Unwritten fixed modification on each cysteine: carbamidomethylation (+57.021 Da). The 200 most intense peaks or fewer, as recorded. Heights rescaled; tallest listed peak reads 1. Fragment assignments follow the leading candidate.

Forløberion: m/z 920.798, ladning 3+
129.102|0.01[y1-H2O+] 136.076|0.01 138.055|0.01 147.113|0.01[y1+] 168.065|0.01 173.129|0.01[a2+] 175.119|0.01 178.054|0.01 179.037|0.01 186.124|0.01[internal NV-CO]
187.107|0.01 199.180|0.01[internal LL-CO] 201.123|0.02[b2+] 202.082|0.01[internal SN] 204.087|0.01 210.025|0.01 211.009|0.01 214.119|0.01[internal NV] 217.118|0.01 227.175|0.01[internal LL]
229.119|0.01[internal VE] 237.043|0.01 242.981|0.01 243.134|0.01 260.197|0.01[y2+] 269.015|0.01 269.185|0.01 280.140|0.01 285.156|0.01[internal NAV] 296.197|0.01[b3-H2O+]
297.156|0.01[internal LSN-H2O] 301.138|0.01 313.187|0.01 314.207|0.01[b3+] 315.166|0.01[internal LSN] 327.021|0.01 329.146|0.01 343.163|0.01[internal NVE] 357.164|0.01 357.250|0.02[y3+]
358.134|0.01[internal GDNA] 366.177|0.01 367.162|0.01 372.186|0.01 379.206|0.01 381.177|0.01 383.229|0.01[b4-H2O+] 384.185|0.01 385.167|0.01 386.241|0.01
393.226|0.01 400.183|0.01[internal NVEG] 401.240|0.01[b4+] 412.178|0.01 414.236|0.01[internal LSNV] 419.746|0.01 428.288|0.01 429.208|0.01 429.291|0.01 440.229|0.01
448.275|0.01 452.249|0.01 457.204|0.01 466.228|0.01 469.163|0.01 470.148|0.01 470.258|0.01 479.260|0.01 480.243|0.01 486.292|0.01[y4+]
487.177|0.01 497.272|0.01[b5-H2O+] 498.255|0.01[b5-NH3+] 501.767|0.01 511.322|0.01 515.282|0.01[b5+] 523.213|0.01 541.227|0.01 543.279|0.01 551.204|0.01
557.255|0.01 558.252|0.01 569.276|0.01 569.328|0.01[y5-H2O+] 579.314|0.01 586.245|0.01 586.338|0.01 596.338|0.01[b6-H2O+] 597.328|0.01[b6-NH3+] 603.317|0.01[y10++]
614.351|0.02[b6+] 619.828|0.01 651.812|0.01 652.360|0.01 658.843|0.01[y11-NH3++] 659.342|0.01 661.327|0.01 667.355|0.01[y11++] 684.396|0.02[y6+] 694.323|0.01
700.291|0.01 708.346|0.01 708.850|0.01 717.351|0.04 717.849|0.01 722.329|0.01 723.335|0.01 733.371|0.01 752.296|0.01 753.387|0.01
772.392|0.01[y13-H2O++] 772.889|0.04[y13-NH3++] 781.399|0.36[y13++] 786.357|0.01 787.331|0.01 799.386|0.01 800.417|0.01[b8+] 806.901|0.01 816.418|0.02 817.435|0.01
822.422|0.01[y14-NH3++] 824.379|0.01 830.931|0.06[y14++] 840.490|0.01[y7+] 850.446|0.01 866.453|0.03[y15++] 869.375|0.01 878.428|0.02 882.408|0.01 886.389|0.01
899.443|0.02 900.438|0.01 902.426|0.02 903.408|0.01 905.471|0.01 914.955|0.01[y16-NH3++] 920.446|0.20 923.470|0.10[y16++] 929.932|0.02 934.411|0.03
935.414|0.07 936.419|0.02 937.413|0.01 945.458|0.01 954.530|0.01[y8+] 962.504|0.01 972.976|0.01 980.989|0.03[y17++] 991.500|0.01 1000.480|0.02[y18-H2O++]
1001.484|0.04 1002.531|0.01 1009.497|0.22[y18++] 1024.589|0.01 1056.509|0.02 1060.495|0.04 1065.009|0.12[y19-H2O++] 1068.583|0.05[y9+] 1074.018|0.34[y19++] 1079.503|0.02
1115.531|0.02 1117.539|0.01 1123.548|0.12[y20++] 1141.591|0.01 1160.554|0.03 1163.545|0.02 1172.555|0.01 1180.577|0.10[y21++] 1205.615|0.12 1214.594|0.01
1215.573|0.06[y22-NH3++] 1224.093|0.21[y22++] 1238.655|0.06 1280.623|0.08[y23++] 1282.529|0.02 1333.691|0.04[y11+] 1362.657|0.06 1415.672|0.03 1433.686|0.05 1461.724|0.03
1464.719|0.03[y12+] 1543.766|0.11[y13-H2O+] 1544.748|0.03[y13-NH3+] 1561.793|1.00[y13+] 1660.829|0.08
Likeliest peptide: SLLSNVEGDNAVPMQHNNRPTQ[Deamidated]PLK
Confidence: 85%
Other contenders: SLLSNVEGDNAVPMQHNN[Deamidated]RPTQPLK (5%)
Localization is not certain.
PTMs: deamidation on Q22; Monoisotopic mass: 2759.3661 Da; Matched intensity: 68%; Protein: Carbonic anhydrase 1 (CA1, P00915); Residues: 229-253; Taxon: Homo sapiens; Precursor neutral mass: 2759.372 Da; Order not shown by the fragments: S1-L2, P20-T21

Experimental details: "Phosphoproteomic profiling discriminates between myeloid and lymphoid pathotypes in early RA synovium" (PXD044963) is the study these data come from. Organism: Homo sapiens. Sample details: material: synovial tissue biopsy; clinical group: rheumatoid arthritis, lymphoid pathotype; treatment: none (treatment-naive); extract: total proteome. Digestion enzyme: trypsin. Mass spectrometer: Q Exactive.